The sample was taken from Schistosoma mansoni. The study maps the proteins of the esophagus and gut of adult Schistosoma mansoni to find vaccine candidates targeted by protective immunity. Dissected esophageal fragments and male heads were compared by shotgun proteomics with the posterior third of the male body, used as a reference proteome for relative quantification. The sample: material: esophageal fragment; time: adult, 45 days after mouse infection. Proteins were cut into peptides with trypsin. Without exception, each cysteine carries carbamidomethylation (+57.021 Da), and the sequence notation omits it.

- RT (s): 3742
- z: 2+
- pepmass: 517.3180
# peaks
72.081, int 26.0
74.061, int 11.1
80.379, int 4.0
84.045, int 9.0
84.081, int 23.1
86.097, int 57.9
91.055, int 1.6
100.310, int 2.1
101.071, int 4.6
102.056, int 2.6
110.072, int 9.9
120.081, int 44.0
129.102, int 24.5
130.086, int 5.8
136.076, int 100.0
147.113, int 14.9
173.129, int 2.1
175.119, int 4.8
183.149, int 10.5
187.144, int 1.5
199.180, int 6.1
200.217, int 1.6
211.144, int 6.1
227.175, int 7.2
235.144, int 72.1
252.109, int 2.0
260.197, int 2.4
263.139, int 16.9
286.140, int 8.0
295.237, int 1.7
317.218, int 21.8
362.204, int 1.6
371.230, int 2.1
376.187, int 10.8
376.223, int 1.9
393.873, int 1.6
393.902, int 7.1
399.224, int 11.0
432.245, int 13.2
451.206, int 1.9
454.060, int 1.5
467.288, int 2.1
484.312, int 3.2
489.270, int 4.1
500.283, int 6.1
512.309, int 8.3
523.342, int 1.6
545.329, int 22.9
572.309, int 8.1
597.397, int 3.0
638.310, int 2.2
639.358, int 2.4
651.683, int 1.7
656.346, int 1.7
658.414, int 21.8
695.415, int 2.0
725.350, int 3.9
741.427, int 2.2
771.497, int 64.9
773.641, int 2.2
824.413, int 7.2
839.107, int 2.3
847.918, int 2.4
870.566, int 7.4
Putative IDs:
- YVLLLDGLK, 0.99
PTMs: none | Mass error: -0.5 ppm | Intensity explained: 71% | Backbone bonds with an ion: 8 of 8 | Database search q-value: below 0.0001 | Measured neutral mass: 1032.621 Da | Order not fixed by the main ion series: none
Fragment assignments: 72.08 -> V immonium, 84.08 -> K-NH3 immonium, 86.10 -> L/I immonium, 129.10 -> y1-H2O, 130.09 -> y1-NH3, 136.08 -> Y immonium, 147.11 -> y1, 199.18 -> int LL-CO, 227.18 -> int LL, 235.14 -> a2, 260.20 -> y2, 263.14 -> b2, 286.14 -> int LDG, 317.22 -> y3, 376.22 -> b3, 399.22 -> int LLDG, 432.25 -> y4, 545.33 -> y5, 658.41 -> y6, 771.50 -> y7, 870.57 -> y8